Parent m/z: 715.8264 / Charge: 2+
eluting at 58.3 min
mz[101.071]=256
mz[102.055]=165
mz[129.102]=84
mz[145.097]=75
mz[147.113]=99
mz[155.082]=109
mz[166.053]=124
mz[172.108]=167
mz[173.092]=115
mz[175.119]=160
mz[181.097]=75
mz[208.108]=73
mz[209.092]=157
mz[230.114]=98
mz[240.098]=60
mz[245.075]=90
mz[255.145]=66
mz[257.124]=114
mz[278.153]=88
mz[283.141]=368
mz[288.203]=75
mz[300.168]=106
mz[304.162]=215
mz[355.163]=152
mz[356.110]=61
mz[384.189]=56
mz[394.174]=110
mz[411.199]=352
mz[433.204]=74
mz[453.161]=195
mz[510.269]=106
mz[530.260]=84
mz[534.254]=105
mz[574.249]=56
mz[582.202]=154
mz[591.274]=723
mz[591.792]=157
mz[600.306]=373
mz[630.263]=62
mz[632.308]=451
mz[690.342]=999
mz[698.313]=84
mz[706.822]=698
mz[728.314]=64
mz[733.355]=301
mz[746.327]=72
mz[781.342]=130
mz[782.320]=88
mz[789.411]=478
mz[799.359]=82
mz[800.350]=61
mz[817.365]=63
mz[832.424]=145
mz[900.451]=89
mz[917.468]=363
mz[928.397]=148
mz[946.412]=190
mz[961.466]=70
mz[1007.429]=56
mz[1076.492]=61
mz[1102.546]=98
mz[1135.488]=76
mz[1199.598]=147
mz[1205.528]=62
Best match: QPEDEVTPEQMK (99%)
Chemical formula: C59H95N15O24S
Precursor error: -0.9 ppm
Matched intensity: 33%
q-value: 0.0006
Measured neutral mass: 1429.638 Da
Peak labels: a1 (101.07) | E immonium (102.06) | y1-18 (129.10) | y1 (147.11) | b2-18 (208.11) | b2-17 (209.09) | y2 (278.15) | b3 (355.16) | b4-17 (453.16) | b5-17 (582.20) | y5 (632.31) | prec-18^2 (706.82) | y6 (733.36) | b7-18 (781.34) | b7-17 (782.32) | y7 (832.42) | y8 (961.47) | b9-18 (1007.43) | y9 (1076.49) | b10-18 (1135.49) | y10 (1205.53)

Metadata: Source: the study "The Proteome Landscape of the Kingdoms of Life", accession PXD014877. Sample conditions: organism: Gallus gallus; fraction: high-pH fraction 7. enzyme=trypsin. Acquisition: HCD on Q Exactive.